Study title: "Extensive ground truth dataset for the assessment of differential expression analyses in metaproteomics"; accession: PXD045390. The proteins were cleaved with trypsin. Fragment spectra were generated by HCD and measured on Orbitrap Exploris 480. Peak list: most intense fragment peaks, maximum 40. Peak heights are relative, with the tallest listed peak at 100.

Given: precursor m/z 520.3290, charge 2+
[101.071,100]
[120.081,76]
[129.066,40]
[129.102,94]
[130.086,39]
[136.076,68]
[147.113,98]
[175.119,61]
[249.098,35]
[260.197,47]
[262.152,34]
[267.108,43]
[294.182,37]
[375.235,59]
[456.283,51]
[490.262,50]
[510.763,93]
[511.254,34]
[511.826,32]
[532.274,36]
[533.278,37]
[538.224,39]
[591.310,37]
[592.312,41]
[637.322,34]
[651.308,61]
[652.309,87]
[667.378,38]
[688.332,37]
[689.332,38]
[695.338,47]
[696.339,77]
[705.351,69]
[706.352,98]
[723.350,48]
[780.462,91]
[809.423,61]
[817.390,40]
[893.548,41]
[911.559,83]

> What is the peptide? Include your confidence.
KPQELAILK (confidence 98%)

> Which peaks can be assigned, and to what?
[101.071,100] [Imm-Q]
[120.081,76] [?]
[129.066,40] [?]
[129.102,94] [y1-18]
[130.086,39] [y1-17]
[136.076,68] [?]
[147.113,98] [y1]
[175.119,61] [?]
[249.098,35] [?]
[260.197,47] [y2]
[262.152,34] [?]
[267.108,43] [?]
[294.182,37] [?]
[375.235,59] [?]
[456.283,51] [y8^2]
[490.262,50] [?]
[510.763,93] [?]
[511.254,34] [?]
[511.826,32] [?]
[532.274,36] [?]
[533.278,37] [?]
[538.224,39] [?]
[591.310,37] [?]
[592.312,41] [?]
[637.322,34] [?]
[651.308,61] [?]
[652.309,87] [?]
[667.378,38] [b6]
[688.332,37] [?]
[689.332,38] [?]
[695.338,47] [?]
[696.339,77] [?]
[705.351,69] [?]
[706.352,98] [?]
[723.350,48] [?]
[780.462,91] [b7]
[809.423,61] [?]
[817.390,40] [?]
[893.548,41] [b8]
[911.559,83] [y8]
Likely co-fragmented peptide: EHVGDLAQNTDLSR, 3+, precursor 518.92. Ions: y1 (175.119) | y2 (262.152) | b2 (267.108) | y3 (375.235) | y4 (490.262) | b5 (538.224) | y5 (591.310) | b6 (651.308) | y6 (705.351)